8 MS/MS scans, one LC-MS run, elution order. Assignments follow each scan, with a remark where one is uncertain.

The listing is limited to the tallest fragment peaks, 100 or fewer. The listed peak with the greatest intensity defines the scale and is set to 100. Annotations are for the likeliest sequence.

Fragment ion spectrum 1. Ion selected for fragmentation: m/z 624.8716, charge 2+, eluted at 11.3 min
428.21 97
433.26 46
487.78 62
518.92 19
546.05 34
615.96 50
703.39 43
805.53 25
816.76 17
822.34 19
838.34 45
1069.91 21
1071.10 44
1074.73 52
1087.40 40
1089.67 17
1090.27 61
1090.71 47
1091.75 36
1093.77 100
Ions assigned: no assignments
Candidate: unassigned

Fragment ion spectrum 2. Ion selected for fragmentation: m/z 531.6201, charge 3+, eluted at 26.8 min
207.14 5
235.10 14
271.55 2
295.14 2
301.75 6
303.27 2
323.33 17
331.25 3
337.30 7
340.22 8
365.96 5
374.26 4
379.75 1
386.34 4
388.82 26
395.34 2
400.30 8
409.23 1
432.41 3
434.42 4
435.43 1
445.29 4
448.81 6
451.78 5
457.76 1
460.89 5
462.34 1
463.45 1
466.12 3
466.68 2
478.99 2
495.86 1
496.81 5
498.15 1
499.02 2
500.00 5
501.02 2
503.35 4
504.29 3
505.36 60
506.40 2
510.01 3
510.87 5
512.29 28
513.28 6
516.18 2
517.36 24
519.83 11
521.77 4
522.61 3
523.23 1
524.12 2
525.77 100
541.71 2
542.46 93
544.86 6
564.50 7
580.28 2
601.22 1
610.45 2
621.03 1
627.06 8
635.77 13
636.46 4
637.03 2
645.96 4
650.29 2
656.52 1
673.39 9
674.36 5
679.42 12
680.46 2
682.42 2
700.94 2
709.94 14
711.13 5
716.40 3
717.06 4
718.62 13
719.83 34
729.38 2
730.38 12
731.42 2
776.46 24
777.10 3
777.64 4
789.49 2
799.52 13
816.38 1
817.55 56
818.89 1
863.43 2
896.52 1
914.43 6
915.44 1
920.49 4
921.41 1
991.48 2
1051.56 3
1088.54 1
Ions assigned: no assignments
Candidate: unknown

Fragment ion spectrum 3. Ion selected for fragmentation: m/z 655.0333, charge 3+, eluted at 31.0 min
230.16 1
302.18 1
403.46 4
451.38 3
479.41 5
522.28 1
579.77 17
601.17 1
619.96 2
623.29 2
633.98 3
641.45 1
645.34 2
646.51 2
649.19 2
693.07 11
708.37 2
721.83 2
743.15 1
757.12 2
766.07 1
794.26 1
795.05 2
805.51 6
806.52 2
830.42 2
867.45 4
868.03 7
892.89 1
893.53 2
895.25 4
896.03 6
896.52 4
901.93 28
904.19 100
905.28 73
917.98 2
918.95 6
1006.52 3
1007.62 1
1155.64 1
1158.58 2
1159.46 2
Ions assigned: no assignments
Candidate: unknown

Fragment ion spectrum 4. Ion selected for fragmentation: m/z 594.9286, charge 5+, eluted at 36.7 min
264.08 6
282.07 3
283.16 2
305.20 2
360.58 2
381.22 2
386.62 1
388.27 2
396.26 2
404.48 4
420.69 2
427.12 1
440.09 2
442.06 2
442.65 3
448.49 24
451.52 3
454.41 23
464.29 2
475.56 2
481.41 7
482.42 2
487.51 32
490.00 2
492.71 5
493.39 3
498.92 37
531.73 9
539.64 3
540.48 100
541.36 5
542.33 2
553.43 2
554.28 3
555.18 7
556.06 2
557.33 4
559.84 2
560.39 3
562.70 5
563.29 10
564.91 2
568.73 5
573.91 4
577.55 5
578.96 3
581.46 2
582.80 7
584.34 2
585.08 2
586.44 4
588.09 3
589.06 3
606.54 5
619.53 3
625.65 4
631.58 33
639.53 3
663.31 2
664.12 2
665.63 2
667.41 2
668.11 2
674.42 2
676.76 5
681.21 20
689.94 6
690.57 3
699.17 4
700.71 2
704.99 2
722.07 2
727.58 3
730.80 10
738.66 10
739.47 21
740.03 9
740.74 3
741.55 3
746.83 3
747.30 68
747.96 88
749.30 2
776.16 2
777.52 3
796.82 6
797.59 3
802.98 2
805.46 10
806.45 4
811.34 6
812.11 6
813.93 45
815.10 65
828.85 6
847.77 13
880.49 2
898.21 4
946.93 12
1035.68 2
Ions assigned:
y13 2+	747.30
y13 3+	498.92
y15 2+	847.77
y17 2+	946.93
y17 3+	631.58
b5 2+	540.48
b9 2+	739.47
y13-H2O 2+	738.66
Candidate: [TMTpro]-VADGK[TMTpro]PTTVPANPHGELHTHQR
P(correct): 95%
Chemical formula: C117[13C]14H210N36[15N]4O38; Precursor error: -0.5 ppm; Backbone bonds with an ion: 3 of 21; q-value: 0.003; Residues whose order the peaks leave open: V1-K5, P6-T7, T8-V9, P10-R22

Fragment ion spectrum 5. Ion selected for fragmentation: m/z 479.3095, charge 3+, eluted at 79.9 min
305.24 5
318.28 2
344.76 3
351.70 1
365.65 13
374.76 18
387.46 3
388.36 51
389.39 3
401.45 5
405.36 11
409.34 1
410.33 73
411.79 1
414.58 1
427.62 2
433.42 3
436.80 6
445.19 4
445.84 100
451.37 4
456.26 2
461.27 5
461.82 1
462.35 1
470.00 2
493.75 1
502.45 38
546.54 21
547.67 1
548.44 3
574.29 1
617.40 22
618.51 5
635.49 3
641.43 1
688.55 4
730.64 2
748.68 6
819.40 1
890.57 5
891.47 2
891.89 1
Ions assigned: no assignments
Candidate: unassigned

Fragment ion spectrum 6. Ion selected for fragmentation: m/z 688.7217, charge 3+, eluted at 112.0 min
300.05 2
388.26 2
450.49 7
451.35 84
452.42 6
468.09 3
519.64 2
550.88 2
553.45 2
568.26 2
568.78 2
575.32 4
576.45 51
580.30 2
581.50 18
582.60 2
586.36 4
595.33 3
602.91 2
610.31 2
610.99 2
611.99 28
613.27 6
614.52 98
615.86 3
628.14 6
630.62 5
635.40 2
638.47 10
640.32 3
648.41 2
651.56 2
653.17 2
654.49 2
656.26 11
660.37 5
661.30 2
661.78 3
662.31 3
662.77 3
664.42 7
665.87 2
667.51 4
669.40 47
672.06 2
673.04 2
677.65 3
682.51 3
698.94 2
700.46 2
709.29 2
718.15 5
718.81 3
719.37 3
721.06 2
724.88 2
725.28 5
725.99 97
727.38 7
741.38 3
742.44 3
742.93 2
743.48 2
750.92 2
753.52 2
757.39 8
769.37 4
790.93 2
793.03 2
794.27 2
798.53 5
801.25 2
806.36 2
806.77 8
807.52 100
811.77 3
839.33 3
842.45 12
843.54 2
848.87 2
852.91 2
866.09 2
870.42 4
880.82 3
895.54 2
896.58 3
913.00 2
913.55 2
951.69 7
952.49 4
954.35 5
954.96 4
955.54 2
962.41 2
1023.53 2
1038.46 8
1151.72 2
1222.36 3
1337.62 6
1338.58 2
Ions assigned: no assignments
Candidate: unidentified

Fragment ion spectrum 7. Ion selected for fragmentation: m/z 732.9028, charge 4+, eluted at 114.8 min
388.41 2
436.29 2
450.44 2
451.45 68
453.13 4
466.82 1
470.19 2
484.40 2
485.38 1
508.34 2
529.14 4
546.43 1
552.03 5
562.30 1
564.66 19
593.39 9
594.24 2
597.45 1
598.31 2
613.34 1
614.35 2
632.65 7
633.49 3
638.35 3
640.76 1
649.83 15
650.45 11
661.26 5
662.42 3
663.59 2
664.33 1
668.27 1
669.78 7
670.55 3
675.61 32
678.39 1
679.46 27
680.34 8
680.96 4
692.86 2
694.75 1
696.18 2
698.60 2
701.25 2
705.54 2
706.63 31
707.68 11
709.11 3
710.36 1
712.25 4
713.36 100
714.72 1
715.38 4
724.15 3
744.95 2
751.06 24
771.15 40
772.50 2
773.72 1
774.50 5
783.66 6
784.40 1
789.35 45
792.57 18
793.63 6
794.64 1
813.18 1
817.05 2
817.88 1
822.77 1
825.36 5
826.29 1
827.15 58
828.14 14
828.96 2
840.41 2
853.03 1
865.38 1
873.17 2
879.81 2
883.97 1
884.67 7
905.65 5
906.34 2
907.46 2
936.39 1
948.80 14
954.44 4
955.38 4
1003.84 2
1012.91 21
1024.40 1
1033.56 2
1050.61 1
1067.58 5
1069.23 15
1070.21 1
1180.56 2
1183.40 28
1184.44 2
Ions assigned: no assignments
Candidate: unassigned

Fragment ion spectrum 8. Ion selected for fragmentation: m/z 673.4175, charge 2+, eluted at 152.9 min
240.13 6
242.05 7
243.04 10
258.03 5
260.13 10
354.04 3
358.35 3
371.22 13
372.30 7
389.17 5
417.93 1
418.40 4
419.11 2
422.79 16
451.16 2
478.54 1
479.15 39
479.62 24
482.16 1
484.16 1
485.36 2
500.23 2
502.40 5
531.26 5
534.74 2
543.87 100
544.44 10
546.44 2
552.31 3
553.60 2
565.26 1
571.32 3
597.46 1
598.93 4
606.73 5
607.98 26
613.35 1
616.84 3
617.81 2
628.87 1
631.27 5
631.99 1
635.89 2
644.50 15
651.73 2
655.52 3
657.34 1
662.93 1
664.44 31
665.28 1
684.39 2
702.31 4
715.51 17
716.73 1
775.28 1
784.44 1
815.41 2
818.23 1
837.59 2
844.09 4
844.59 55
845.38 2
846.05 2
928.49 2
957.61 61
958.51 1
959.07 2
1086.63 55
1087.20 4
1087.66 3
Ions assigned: no assignments
Candidate: no peptide assigned

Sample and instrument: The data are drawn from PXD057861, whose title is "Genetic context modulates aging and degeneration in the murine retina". The sample comes from Mus musculus. Experimental condition: material: retina; mixed conditions: nine mouse strains at 4, 12 and 18 months, both sexes, plus pooled carrier channel. The proteins were cleaved with trypsin. Mass spectrometer Orbitrap Eclipse, fragmentation CID. Fragment m/z values are accurate only to about 0.5.